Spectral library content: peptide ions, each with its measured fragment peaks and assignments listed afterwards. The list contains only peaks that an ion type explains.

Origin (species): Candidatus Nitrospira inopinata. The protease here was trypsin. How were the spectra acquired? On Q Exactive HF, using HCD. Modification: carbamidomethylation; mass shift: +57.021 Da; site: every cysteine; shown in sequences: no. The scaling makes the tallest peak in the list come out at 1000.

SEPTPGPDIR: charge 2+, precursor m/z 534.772
74.061[18] (imm T)
84.045[49] (imm E-H2O)
86.097[21] (imm L/I)
102.056[29] (imm E)
112.087[19] (imm R-NH3)
127.087[790] (internal PG-CO)
155.082[37] (internal PG)
171.113[394] (internal PT-CO)
175.119[76] (y_1)
181.097[63] (internal PT-H2O)
189.087[293] (a_2)
199.108[438] (internal PT)
217.082[191] (b_2)
288.203[484] (y_2)
327.683[615] (y_6(2+))
367.162[135] (internal PGPD)
378.206[58] (y_7(2+))
415.183[21] (b_4)
417.728[33] (y_8-H2O(2+))
426.733[80] (y_8(2+))
500.284[49] (y_4)
557.305[119] (y_5)
637.328[23] (y_6-NH3)
654.358[1000] (y_6)
755.406[61] (y_7)
834.450[44] (y_8-H2O)
852.459[293] (y_8)
Probability: 0.99

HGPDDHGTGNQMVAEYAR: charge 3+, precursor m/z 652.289
136.076[75] (imm Y)
167.093[117] (a_2)
175.119[362] (y_1)
195.088[443] (b_2)
229.130[65] (y_2-NH3)
330.130[173] (b_6(2+))
358.641[174] (b_7(2+))
407.168[112] (b_4)
409.167[115] (b_8(2+))
409.220[224] (y_3)
428.671[65] (b_9-H2O(2+))
437.675[69] (b_9(2+))
494.699[320] (b_10(2+))
522.195[342] (b_5)
538.264[200] (y_4)
549.722[90] (b_11-H2O(2+))
550.216[144] (b_11-NH3(2+))
558.728[623] (b_11(2+))
609.300[1000] (y_5)
615.736[70] (b_12-NH3(2+))
624.247[111] (b_12(2+))
646.613[83] (precursor-NH3(3+))
659.254[110] (b_6)
708.369[664] (y_6)
839.409[455] (y_7)
880.887[69] (y_16(2+))
900.890[85] (y_17-NH3(2+))
909.399[92] (y_17(2+))
950.443[81] (y_8-NH3)
967.467[125] (y_8)
988.388[95] (b_10)
1138.534[143] (y_10)
1239.580[74] (y_11)
1296.603[123] (y_12)
Probability: 0.99

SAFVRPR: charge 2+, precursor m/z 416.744
60.045[248] (a_1)
70.066[526] (imm P)
72.082[145] (imm V)
112.087[345] (imm R-NH3)
120.081[768] (imm F)
131.082[859] (a_2)
157.109[75] (y_1-H2O)
158.093[128] (y_1-NH3)
159.077[430] (b_2)
175.119[1000] (y_1)
254.162[79] (y_2-H2O)
255.146[113] (y_2-NH3)
264.175[72] (y_4(2+))
272.172[918] (y_2)
306.145[180] (b_3)
329.196[277] (y_5-NH3(2+))
337.709[324] (y_5(2+))
373.227[237] (y_6(2+))
405.213[57] (b_4)
411.247[261] (y_3-NH3)
510.316[371] (y_4-NH3)
527.342[123] (y_4)
561.317[68] (b_5)
641.338[108] (b_6-NH3)
657.384[387] (y_5-NH3)
674.411[86] (y_5)
Probability: 0.99

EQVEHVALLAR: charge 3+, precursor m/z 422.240
102.056[228] (a_1)
110.072[520] (imm H)
158.093[81] (y_1-NH3)
175.119[548] (y_1)
185.129[60] (internal AL)
201.124[103] (internal VE-CO)
209.140[157] (internal HV-CO)
229.119[47] (internal VE)
229.130[117] (y_2-NH3)
237.135[116] (internal HV)
240.098[383] (b_2-H2O)
246.157[341] (y_2)
249.099[277] (internal EH-H2O)
267.109[221] (internal EH)
339.167[55] (b_3-H2O)
342.214[65] (y_3-NH3)
348.167[102] (internal VEH-H2O)
359.241[499] (y_3)
366.178[259] (internal VEH)
390.249[453] (y_7(2+))
445.765[136] (y_8-H2O(2+))
454.770[100] (y_8(2+))
472.325[522] (y_4)
504.304[74] (y_9(2+))
543.363[1000] (y_5)
559.821[139] (y_10-NH3(2+))
605.269[129] (b_5-H2O)
642.431[587] (y_6)
704.337[77] (b_6-H2O)
775.375[74] (b_7-H2O)
779.490[131] (y_7)
Probability: 0.99

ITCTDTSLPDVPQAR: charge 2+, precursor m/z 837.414
133.043[136] (imm C(cam))
175.119[102] (y_1)
187.145[69] (a_2)
197.129[32] (b_2-H2O)
215.140[69] (b_2)
217.083[21] (internal TD)
226.119[29] (internal PQ)
234.091[42] (internal TC-CO)
244.076[32] (internal TC-H2O)
246.157[26] (y_2)
262.086[134] (internal TC)
318.130[28] (internal TDT)
357.160[115] (b_3-H2O)
359.103[43] (internal CTD-H2O)
375.170[20] (b_3)
377.113[99] (internal CTD)
454.242[78] (y_4-NH3)
471.269[501] (y_4)
478.161[108] (internal TCTD)
570.337[647] (y_5)
591.245[35] (b_5)
685.365[40] (y_6)
761.314[60] (b_7-H2O)
765.387[38] (y_7-NH3)
779.326[24] (b_7)
782.417[1000] (y_7)
874.400[23] (b_8-H2O)
895.501[163] (y_8)
982.533[220] (y_9)
1083.582[178] (y_10)
1198.609[149] (y_11)
1299.658[144] (y_12)
1459.689[43] (y_13)
Probability: 0.99

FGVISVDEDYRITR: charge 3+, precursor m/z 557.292
120.081[703] (imm F)
129.103[69] (internal GV-CO)
136.076[70] (imm Y)
157.098[31] (internal GV)
158.093[21] (y_1-NH3)
159.113[140] (internal SV-CO)
173.129[52] (internal IS-CO)
175.119[216] (y_1)
177.103[122] (a_2)
185.165[111] (internal VI-CO)
187.108[54] (internal SV)
201.124[61] (internal IS)
205.098[431] (b_2)
213.160[31] (internal VI)
245.078[25] (internal DE)
276.168[42] (y_2)
302.135[24] (internal SVD)
304.166[223] (b_3)
354.712[593] (y_5(2+))
360.105[22] (internal DED)
389.253[69] (y_3)
412.225[67] (y_6(2+))
467.742[28] (y_7-H2O(2+))
476.747[325] (y_7(2+))
528.326[25] (y_4-NH3)
534.261[100] (y_8(2+))
583.795[156] (y_9(2+))
618.306[43] (y_10-H2O(2+))
627.311[1000] (y_10(2+))
674.848[66] (y_11-H2O(2+))
683.853[821] (y_11(2+))
691.390[52] (y_5-NH3)
708.418[70] (y_5)
733.388[143] (y_12(2+))
752.895[18] (y_13-H2O(2+))
761.898[368] (y_13(2+))
806.417[37] (y_6-NH3)
935.459[38] (y_7-NH3)
1050.487[118] (y_8-NH3)
1067.516[23] (y_8)
1149.558[32] (y_9-NH3)
1236.588[52] (y_10-NH3)
Probability: 0.99